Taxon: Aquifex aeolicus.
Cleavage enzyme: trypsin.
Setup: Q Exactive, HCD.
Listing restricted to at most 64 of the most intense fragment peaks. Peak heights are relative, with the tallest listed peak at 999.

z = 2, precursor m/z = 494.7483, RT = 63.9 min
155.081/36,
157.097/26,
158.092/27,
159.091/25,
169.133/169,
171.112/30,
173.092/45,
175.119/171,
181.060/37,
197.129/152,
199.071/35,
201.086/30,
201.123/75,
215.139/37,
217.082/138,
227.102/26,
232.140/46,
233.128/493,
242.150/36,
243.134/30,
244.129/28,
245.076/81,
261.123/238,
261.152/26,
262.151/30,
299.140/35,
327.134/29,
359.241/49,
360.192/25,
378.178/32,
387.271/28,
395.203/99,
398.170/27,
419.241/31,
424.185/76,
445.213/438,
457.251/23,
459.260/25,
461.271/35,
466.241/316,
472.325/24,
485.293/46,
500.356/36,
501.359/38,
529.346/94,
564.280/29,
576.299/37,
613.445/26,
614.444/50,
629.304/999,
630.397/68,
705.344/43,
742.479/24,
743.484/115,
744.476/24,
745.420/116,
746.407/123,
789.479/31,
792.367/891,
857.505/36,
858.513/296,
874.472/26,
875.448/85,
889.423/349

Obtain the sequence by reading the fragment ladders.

Taking the precursor at m/z 494.7483 with its charge of 2+, we get a neutral mass of 987.482 Da.

Beginning at water plus a proton (19.018), read the y ions from the C-terminus:
y1 175.119: +156.101 = R
y2 232.140: +57.021 = G
y3 395.203: +163.063 = Y
y4 466.241: +71.038 = A
y5 629.304: +163.063 = Y
y6 792.367: +163.063 = Y
y7 889.423: +97.056 = P
Delta mass, final y ion to intact peptide (MH+): 99.07 = V

The b-ion series, read from the N-terminus, with a start of 1.007 (one proton):
b2 197.129: +196.122 = a gap (could be P + V, in either order)
b3 360.192: +163.063 = Y

Peptide match VPYYAYGR; calc. mass 987.481 Da.

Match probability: 99%
Fragment annotation: 629.30 y5+, 792.37 y6+, 233.13 internal-PY-CO, 445.21 y7++, 889.42 y7+, 466.24 y4+, 261.12 internal-PY, 175.12 y1+, 169.13 a2+, 197.13 b2+, 395.20 y3+, 424.19 internal-PYY, 232.14 y2+, 299.14 internal-YY-CO, 378.18 y3-NH3+, 327.13 internal-YY, 398.17 internal-YYA, 158.09 y1-NH3+, 360.19 b3+